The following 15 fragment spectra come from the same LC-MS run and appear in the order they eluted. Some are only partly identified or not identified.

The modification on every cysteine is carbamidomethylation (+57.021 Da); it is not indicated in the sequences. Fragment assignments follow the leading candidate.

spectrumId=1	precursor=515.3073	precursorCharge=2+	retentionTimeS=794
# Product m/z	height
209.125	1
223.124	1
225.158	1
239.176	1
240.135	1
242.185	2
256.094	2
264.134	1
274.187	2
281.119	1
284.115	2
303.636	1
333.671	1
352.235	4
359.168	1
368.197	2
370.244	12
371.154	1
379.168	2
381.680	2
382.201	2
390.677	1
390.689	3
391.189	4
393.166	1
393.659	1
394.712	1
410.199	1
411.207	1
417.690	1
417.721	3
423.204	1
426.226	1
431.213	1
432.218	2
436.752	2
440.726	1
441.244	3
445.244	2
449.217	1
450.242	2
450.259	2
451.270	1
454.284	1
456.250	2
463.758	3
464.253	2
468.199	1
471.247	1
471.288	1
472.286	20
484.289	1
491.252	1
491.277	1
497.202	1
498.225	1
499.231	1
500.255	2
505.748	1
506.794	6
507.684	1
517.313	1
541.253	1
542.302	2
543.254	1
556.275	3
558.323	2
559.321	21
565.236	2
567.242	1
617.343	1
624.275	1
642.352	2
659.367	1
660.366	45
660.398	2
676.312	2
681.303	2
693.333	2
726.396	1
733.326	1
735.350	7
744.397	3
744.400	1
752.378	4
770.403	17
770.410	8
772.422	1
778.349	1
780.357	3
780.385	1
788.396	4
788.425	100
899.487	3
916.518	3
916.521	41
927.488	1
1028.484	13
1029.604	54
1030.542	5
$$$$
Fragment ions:
ion	m/z
y2+ +VR	274.187
y4+ +PT	472.286
y5+ +S	559.321
y6+ +T	660.366
y7+ +Q	788.425
y7++	394.712
y8+ +K	916.521
b2+ +IK	242.185
b3+ +Q	370.244
b4+ +T	471.288
b5+ +S	558.323
y6-H2O+	642.352
y7-H2O+	770.410
y8-NH3+	899.487
b2-NH3+	225.158
b3-H2O+	352.235
precursor-NH3++	506.794
precursor+	1029.604
Best hit: IKQTSPTVR
Conf.: almost certain

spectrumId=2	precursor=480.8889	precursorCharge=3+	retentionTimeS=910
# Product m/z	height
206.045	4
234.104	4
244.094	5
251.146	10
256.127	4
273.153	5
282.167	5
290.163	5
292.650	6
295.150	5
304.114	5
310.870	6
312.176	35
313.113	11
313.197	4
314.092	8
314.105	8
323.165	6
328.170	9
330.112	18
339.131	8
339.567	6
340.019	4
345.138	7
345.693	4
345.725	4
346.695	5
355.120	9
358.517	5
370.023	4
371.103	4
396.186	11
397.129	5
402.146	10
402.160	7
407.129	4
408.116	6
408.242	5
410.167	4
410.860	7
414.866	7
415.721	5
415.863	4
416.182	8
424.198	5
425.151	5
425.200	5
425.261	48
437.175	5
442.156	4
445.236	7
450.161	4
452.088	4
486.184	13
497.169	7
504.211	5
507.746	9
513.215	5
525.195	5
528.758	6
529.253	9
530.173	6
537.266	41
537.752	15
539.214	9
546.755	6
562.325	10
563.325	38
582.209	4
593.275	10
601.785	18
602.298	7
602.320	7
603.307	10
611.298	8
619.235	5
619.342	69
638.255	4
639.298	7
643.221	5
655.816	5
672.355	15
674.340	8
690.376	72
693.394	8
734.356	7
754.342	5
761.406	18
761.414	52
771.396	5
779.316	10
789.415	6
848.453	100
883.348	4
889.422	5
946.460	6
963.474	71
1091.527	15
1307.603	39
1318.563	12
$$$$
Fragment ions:
ion	m/z
y6+	690.376
y6++	345.693
y7+ +A	761.414
y8+ +S	848.453
y6-H2O+	672.355
y8-H2O++	415.721
int(PM[+15.9949]SAES)	619.235
Best hit: NM[+15.9949]SPM[+15.9949]SAESTVVR
Conf.: highly likely
Apparently also in the isolation window: MSEQDSAAGHLHR, 3+, precursor 480.22. Ions: y2+ 312.176, y3+ 425.261, y5+ 619.342, y9+ 963.474, y10+ 1091.527, y12+ 1307.603

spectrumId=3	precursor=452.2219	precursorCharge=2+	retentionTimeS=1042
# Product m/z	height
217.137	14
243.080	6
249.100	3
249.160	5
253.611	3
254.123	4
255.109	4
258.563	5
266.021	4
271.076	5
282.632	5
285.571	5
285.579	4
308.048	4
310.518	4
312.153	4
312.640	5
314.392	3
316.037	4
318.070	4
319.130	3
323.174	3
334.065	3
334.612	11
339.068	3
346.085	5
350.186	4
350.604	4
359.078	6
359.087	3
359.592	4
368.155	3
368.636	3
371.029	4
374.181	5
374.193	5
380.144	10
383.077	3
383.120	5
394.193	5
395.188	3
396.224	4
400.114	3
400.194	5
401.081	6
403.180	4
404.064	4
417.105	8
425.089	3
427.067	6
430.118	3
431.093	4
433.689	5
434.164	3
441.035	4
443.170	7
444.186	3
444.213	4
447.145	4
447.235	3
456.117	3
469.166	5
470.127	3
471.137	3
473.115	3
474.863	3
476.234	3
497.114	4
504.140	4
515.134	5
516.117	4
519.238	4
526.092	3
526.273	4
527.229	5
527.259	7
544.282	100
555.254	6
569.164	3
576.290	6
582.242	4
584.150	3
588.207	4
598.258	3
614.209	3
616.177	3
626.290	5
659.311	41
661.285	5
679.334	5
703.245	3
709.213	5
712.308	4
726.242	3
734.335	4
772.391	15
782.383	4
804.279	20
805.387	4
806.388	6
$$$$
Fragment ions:
ion	m/z
y4+	447.235
y5+ +P	544.282
y6+ +D	659.311
y7+ +I	772.391
y5-H2O+	526.273
y5-NH3+	527.259
b7-NH3+	712.308
a2+	217.137
Best hit: MIDPQSGR
Conf.: almost certain

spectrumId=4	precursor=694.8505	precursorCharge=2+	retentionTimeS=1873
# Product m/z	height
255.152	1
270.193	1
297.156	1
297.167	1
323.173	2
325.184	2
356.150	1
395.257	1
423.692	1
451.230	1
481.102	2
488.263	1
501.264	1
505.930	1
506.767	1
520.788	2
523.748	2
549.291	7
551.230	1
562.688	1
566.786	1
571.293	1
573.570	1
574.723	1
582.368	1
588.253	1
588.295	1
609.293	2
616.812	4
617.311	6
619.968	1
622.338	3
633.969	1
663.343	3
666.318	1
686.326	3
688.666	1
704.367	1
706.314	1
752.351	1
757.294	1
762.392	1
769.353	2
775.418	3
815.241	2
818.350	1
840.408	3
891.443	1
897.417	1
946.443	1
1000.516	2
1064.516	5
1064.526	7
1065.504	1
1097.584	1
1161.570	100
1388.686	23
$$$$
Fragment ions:
ion	m/z
y9+	1064.516
y10+ +P	1161.570
y11++ +A	616.812
b4+	325.184
b9+	897.417
y2-H2O+	270.193
y6-CH4SO+	704.367
y9-CH4SO+	1000.516
y9-H2O++	523.748
int(PQA)	297.156
int(PPQ)	323.173
y11++ 13C	617.311
Best hit: VGAPPQAM[+15.9949]EGFLR
Conf.: highly likely

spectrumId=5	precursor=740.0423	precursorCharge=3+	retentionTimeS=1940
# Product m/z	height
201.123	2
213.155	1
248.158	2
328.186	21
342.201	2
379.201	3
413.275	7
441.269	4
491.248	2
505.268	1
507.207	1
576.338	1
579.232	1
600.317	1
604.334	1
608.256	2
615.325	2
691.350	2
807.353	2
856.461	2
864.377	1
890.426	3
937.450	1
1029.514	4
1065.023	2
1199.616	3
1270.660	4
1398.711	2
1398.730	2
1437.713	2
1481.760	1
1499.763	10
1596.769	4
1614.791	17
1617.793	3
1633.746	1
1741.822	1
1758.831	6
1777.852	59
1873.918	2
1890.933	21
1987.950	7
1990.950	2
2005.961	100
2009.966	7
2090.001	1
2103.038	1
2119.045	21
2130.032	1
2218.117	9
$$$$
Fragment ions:
ion	m/z
y2+ +TK	248.158
y3+ +M	379.201
y5+ +HV	615.325
y9+	1029.514
y11+ +GL	1199.616
y11++	600.317
y12+ +A	1270.660
y13+ +Q	1398.711
y14+ +T	1499.763
y15+ +D	1614.791
y16+ +Y	1777.852
y17+ +I	1890.933
y18+ +D	2005.961
y19+ +L	2119.045
b3+ +VLD	328.186
b4+ +I	441.269
b5+ +Y	604.334
y13-NH3++	691.350
y14-H2O+	1481.760
y15-H2O+	1596.769
y17-NH3+	1873.918
y17-NH3++	937.450
y18-H2O+	1987.950
a4+	413.275
a5+	576.338
precursor+	2218.117
int(LDI)	342.201
int(LDIY)	505.268
int(DIYD)	507.207
Best hit: VLDIYDTQAGLGDKNHVMTK
Conf.: almost certain

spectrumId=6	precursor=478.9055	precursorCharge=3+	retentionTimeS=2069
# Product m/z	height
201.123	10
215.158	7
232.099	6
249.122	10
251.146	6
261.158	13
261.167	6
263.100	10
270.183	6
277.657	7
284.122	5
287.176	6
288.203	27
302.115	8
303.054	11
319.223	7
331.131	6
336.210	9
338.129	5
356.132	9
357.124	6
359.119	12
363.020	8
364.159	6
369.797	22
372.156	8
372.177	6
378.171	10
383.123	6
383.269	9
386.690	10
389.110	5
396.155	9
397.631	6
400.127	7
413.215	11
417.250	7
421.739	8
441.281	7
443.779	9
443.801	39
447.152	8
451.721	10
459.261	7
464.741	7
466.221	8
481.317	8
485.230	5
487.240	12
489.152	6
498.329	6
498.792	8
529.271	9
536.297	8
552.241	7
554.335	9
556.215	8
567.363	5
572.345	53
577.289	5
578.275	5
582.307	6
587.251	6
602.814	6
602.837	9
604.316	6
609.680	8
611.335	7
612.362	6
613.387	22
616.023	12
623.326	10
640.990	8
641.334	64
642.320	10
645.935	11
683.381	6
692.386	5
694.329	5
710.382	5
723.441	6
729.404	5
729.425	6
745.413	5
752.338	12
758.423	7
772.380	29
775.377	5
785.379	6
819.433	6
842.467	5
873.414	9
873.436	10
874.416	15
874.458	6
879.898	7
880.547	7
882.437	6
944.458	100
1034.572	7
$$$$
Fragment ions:
ion	m/z
y2+ +IR	288.203
y3+ +E	417.250
y4++ +H	277.657
y5+ +S	641.334
y6+ +M	772.380
y6++	386.690
y7+ +T	873.436
y8+ +A	944.458
y9++ +L	529.271
y10++ +F	602.814
b3+ +TEF	378.171
y4-H2O+	536.297
y5-H2O+	623.326
Best hit: TEFLATMSHEIR
Conf.: almost certain

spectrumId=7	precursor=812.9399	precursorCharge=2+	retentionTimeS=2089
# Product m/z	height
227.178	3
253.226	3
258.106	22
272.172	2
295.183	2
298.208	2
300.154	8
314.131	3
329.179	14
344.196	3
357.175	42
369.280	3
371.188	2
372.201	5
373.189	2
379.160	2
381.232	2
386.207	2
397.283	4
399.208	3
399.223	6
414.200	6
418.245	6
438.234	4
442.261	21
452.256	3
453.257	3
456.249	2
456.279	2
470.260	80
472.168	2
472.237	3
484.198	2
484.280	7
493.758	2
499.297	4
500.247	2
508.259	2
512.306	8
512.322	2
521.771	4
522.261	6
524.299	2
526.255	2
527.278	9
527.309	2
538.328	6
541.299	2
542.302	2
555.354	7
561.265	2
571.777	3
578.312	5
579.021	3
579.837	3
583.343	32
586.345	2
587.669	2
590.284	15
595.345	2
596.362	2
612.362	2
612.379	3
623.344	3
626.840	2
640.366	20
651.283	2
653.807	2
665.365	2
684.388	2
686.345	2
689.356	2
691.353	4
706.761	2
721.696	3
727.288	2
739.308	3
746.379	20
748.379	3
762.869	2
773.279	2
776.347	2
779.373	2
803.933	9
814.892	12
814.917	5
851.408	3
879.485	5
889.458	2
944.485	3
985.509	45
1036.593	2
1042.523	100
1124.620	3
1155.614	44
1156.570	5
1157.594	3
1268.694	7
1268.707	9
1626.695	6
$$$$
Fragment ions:
ion	m/z
y4+	418.245
y6+ +GD	590.284
y7+ +V	689.356
y8+ +G	746.379
y11+ +PAA	985.509
y12+ +G	1042.523
y12++	521.771
y13+ +I	1155.614
y13++	578.312
y14+ +I	1268.694
y15++ +V	684.388
b3+ +ADA	258.106
b4+ +V	357.175
b5+ +I	470.260
b6+ +I	583.343
b7+ +G	640.366
b10+ +PAA	879.485
b5-H2O+	452.256
a4+	329.179
precursor-H2O++	803.933
int(AVII)	397.283
int(DAVI)	399.223
Best hit: ADAVIIGPAAGVGDATAR
Conf.: almost certain

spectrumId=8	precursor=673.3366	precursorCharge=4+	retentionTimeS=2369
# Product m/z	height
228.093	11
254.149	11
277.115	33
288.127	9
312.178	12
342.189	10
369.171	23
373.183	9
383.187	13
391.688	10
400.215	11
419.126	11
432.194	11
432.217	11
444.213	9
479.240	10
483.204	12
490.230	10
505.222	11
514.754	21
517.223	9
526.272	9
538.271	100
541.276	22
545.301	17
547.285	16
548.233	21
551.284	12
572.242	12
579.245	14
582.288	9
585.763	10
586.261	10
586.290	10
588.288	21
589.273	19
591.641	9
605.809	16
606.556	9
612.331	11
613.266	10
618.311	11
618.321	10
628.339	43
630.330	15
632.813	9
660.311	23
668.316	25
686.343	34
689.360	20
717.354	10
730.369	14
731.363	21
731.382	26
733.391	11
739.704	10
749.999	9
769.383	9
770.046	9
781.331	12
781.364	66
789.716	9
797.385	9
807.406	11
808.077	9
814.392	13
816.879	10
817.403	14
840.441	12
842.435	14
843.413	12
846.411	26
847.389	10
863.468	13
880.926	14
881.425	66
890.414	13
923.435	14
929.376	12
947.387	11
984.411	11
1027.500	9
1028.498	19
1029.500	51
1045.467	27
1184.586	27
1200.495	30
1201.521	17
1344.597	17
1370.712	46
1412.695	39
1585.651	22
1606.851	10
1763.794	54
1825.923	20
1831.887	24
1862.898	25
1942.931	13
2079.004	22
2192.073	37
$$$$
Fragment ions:
ion	m/z
y4+	432.217
y5+ +I	545.301
y6+ +W	731.382
y7+ +D	846.411
y11++	628.339
y12+ +D	1370.712
y14+ +VH	1606.851
y18+	2079.004
y19+ +I	2192.073
y19+++	731.363
y20+++ +N	769.383
b6+	612.331
b8-NH3+	847.389
b18-NH3+	1942.931
Best hit: DGVLNIDHGYVHDPAKLDWIEGAR
Conf.: highly likely

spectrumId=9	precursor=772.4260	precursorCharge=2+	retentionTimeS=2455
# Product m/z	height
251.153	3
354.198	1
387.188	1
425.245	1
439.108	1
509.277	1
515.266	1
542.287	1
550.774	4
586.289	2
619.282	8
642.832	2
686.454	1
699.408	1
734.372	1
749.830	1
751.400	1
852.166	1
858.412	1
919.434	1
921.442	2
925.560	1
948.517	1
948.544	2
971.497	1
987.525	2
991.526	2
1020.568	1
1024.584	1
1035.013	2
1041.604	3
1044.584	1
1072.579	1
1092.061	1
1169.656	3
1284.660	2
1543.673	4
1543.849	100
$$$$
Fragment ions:
ion	m/z
y6+	686.454
y9+ +PAA	925.560
y11+ +ED	1169.656
b5+	619.282
b8+ +PAA	858.412
b9+ +L	971.497
b10++ +E	550.774
b11++ +A	586.289
b12+ +L	1284.660
b12++	642.832
precursor+	1543.849
Best hit: ARFEDPAALEALLK
Conf.: almost certain

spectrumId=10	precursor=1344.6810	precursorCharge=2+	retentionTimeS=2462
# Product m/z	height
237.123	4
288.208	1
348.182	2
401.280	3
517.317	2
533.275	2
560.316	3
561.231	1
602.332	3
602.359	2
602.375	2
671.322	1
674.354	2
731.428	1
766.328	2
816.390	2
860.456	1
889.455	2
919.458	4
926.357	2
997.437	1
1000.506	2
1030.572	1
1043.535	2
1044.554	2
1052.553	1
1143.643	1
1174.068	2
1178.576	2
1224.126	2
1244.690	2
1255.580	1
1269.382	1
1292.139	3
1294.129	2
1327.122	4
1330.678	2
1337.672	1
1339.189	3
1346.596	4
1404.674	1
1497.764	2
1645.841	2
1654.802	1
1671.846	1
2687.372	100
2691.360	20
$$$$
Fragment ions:
ion	m/z
y2+ +LR	288.208
y3+ +L	401.280
y6+ +GSG	602.359
y11+	1044.554
y25++	1174.068
b5+	560.316
b6+ +N	674.354
b9+ +TGS	919.458
b10-H2O+	1000.506
Best hit: IEVFANTGSVADAQAAVANGAEGSGLLR
Conf.: highly likely

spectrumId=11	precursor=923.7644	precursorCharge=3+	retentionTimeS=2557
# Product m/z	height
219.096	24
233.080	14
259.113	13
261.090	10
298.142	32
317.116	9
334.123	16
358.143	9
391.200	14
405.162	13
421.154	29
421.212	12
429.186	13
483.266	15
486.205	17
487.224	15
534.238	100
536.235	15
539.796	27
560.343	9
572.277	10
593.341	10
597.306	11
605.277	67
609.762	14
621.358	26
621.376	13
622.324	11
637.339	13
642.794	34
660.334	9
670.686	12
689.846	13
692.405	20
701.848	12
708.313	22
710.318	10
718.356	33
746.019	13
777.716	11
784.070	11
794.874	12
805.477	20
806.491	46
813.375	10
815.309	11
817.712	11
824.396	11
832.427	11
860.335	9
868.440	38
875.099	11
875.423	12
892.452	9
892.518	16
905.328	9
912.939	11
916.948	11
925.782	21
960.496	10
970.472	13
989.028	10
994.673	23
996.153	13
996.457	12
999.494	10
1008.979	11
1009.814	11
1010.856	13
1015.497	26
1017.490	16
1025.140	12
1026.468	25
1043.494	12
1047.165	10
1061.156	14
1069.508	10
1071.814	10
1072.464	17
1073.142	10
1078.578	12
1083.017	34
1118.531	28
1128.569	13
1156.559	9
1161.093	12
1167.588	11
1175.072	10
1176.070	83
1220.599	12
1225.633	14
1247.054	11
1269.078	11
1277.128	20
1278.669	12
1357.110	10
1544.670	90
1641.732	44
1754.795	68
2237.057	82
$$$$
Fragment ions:
ion	m/z
y2+ +AE	219.096
y3+ +D	334.123
y4+ +S	421.154
y5+ +L	534.238
y6+ +A	605.277
y7+ +I	718.356
y10+ +PAE	1015.497
y11+ +L	1128.569
y12+ +P	1225.633
b7+	813.375
b11++	642.794
b12++ +M	708.313
b13+ +E	1544.670
b14+ +P	1641.732
b15+ +L	1754.795
b18++ +PAE	1026.468
b19++ +I	1083.017
b20++ +A	1118.531
b21++ +L	1175.072
int(PAE)	298.142
int(MEP)	358.143
int(PLPAEI)	621.358
Best hit: DEQLAQQREDAMEPLPAEIALSDAE
Conf.: almost certain

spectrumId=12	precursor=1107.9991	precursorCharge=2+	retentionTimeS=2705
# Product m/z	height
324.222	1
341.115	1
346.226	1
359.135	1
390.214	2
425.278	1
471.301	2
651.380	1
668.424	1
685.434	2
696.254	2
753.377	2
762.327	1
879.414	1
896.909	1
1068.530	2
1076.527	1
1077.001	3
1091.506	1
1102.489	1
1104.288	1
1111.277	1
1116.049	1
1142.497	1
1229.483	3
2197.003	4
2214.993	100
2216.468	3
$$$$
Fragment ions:
ion	m/z
y3+ +GWK	390.214
y10+	1229.483
b4+	471.301
b6+ +TI	685.434
precursor+	2214.993
Best hit: FPILTIEDGM[+15.9949]AEDDFDGWK
Conf.: about even

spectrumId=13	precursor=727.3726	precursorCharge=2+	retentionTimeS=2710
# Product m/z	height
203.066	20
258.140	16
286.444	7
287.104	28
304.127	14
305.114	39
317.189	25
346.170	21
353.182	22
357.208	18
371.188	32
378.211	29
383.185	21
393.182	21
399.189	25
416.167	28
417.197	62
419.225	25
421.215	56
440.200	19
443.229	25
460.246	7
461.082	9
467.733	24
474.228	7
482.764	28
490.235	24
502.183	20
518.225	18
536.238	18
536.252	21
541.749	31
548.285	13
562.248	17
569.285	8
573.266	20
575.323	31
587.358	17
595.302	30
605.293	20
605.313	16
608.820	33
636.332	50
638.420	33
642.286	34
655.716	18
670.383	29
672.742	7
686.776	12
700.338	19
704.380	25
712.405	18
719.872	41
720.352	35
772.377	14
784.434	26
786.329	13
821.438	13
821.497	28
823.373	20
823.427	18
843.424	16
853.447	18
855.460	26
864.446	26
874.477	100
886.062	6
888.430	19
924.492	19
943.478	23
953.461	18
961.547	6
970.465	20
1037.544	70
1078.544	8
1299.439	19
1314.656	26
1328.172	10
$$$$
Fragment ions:
ion	m/z
y4+	548.285
y5+ +G	605.313
y6+ +V	704.380
y8+ +GL	874.477
y9+ +Y	1037.544
b2+ +SD	203.066
b4+ +TL	417.197
b4-H2O+	399.189
b5-H2O+	562.248
Best hit: SDTLYGLVGLMER
Conf.: almost certain

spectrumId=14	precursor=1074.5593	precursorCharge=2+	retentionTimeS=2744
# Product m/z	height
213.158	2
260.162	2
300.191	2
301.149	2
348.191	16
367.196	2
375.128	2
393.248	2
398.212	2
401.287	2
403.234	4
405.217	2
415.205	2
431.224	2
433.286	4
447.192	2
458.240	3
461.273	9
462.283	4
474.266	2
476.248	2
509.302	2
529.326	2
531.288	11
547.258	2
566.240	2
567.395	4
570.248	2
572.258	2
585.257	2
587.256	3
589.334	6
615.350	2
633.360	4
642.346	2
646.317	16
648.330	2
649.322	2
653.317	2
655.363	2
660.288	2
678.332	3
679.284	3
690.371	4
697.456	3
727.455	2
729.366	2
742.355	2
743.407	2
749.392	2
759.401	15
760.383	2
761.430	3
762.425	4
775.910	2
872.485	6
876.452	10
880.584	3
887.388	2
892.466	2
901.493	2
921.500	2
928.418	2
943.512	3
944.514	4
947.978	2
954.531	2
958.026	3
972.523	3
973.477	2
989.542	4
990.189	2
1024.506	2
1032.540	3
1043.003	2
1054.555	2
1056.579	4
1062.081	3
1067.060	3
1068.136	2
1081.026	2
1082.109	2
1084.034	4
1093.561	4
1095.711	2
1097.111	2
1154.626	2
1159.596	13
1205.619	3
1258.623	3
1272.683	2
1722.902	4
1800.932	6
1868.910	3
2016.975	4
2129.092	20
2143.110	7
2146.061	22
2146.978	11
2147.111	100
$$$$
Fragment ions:
ion	m/z
y3+ +DLR	403.234
y4+ +A	474.266
y5+ +G	531.288
y6+ +D	646.317
y7+ +L	759.401
y8+ +I	872.485
y9+ +A	943.512
y11+ +SE	1159.596
y12+ +L	1272.683
y17+	1800.932
b3+ +YAL	348.191
b4+ +L	461.273
b5+ +Q	589.334
b7+ +TA	761.430
b8+ +D	876.452
b9+ +L	989.542
b11+ +SE	1205.619
y10-H2O+	1054.555
y17-NH3++	892.466
b7-H2O+	743.407
b12-H2O+	1258.623
int(QTA)	301.149
Best hit: YALLQTADLSEAILDGADLR
Conf.: almost certain

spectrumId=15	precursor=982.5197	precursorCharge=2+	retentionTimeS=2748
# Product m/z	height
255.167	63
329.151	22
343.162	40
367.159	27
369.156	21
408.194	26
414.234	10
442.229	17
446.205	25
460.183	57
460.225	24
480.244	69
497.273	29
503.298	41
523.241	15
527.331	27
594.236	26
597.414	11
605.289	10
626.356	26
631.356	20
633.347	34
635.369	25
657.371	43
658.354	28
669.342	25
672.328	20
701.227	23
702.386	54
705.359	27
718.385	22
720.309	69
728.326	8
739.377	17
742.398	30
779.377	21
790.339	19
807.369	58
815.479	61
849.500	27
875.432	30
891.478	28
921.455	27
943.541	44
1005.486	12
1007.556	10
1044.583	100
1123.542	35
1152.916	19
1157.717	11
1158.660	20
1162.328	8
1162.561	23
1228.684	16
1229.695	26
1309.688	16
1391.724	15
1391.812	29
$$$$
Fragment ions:
ion	m/z
y4+	503.298
y5+ +Q	631.356
y6+ +A	702.386
y7+ +L	815.479
y8+ +Q	943.541
y9+ +T	1044.583
y11+ +AI	1228.684
b3+ +VDN	329.151
b4+ +L	442.229
b7+ +MYA	807.369
b7-NH3+	790.339
a4+	414.234
a7+	779.377
int(DNL)	343.162
int(LMY)	408.194
Best hit: VDNLMYAITQLAQTNLR
Conf.: almost certain

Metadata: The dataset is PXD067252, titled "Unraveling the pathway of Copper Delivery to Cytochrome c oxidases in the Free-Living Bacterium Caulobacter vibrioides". Source organism: Caulobacter vibrioides NA1000. Enzymatic digestion was performed using trypsin. Instrument for these spectra: timsTOF Pro.